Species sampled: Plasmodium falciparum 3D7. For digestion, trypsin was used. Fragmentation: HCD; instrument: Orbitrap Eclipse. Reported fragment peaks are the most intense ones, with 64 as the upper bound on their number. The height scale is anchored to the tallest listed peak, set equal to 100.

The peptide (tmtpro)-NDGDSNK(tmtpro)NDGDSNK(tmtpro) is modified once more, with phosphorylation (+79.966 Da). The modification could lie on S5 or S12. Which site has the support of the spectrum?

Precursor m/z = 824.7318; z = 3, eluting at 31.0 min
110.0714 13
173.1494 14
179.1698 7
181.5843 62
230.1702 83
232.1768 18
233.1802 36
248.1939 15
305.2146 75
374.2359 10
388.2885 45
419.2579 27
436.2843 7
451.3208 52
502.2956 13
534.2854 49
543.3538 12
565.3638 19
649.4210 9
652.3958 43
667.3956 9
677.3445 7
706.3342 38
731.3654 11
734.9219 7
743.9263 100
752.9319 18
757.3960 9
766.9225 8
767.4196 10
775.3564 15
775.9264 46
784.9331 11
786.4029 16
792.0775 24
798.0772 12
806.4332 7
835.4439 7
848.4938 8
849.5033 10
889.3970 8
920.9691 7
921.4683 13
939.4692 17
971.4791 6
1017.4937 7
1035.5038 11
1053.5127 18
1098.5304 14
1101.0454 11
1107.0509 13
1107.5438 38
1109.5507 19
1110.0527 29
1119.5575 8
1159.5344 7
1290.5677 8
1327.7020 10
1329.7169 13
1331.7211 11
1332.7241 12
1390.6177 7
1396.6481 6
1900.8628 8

With the modification on S5 there is a fit to y_3 at 652.3958, y_6 at 939.4692 and y_7 at 1053.5127; with it on S12 there is not. The site of modification is S5; the peptide is (tmtpro)-NDGDS(ph)NK(tmtpro)NDGDSNK(tmtpro).

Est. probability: 0.99
Labelled peaks: 305.21 cleaved tag | 419.26 b_1 | 451.32 y_1 | 534.29 b_2 | 565.36 y_2 | 652.40 y_3 | 706.33 b_4 | 767.42 y_4 | 775.36 b_5-H3PO4 | 792.08 prec-H3PO4³⁺ | 806.43 y_5-H2O | 889.40 b_6-H3PO4 | 920.97 y_12-H3PO4²⁺ | 921.47 y_6-H2O | 939.47 y_6 | 1035.50 y_7-H2O | 1053.51 y_7